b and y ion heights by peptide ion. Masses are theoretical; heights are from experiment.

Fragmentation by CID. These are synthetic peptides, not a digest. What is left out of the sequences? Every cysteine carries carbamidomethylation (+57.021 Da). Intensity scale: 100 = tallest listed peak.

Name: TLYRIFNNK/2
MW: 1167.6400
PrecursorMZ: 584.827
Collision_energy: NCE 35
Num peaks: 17
215.139 25 b2
261.156 28 y2
324.197 5 b5++
375.199 39 y3
378.202 4 b3
396.230 1 y6++
477.761 80 y7++
522.267 44 y4
534.303 84 b4
635.351 27 y5
647.388 63 b5
791.452 21 y6
794.456 100 b6
908.499 100 b7
954.516 78 y7
1022.542 75 b8
1067.600 2 y8

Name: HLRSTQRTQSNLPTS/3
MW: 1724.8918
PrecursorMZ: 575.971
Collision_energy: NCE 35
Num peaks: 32
204.129 1 b3++
207.098 1 y2
247.645 1 b4++
251.150 1 b2
298.169 1 b5++
304.150 7 y3
407.251 1 b3
417.234 1 y4
440.249 1 b7++
490.773 1 b8++
494.283 1 b4
502.262 1 y9++
554.802 2 b9++
566.291 1 y10++
595.331 1 b5
598.318 1 b10++
616.815 1 y11++
618.309 1 y6
655.340 3 b11++
660.331 1 y12++
711.882 100 b12++
723.390 1 b6
738.382 1 y13++
746.368 1 y7
760.408 1 b13++
794.924 1 y14++
810.932 7 b14++
847.416 1 y8
879.491 1 b7
980.538 1 b8
1003.517 1 y9
1232.623 1 y11

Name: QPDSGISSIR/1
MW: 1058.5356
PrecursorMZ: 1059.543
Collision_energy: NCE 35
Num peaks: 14
341.146 1 b3
375.235 1 y3
428.178 1 b4
462.267 1 y4
485.199 1 b5
575.351 1 y5
598.283 1 b6
632.373 2 y6
685.315 1 b7
719.405 100 y7
772.347 1 b8
834.432 74 y8
885.431 4 b9
931.484 1 y9

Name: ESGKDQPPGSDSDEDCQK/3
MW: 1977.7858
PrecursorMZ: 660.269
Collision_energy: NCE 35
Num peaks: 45
217.082 1 b2
218.105 1 y3++
259.116 1 b5++
274.103 2 b3
275.171 5 y2
340.139 2 y5++
371.672 1 b7++
402.198 1 b4
420.198 1 b8++
435.202 6 y3
441.169 4 y7++
448.709 2 b9++
492.225 1 b10++
498.682 2 y8++
517.225 2 b5
542.198 4 y9++
550.229 11 y4
570.709 2 y10++
593.255 7 b12++
619.236 21 y11++
645.284 28 b6
650.768 100 b13++
667.762 37 y12++
679.272 10 y5
715.289 1 b14++
731.791 4 y13++
742.337 3 b7
772.803 2 b15++
789.305 2 y14++
794.299 10 y6
839.389 1 b8
852.818 3 b16++
853.352 2 y15++
881.331 17 y7
881.863 17 y16++
896.411 3 b9
916.847 5 b17++
925.379 3 y17++
983.443 1 b10
996.357 5 y8
1083.390 2 y9
1098.470 1 b11
1140.411 3 y10
1237.464 3 y11
1334.516 1 y12

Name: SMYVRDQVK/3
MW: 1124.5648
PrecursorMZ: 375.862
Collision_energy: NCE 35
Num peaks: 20
147.113 1 y1
219.080 5 b2
245.137 1 y4++
246.181 1 y2
319.160 1 b5++
323.188 1 y5++
372.722 1 y6++
374.240 1 y3
376.673 1 b6++
382.143 1 b3
440.703 1 b7++
454.253 100 y7++
481.212 2 b4
489.267 1 y4
490.237 4 b8++
519.774 9 y8++
637.313 1 b5
645.368 1 y5
744.436 1 y6
880.398 1 b7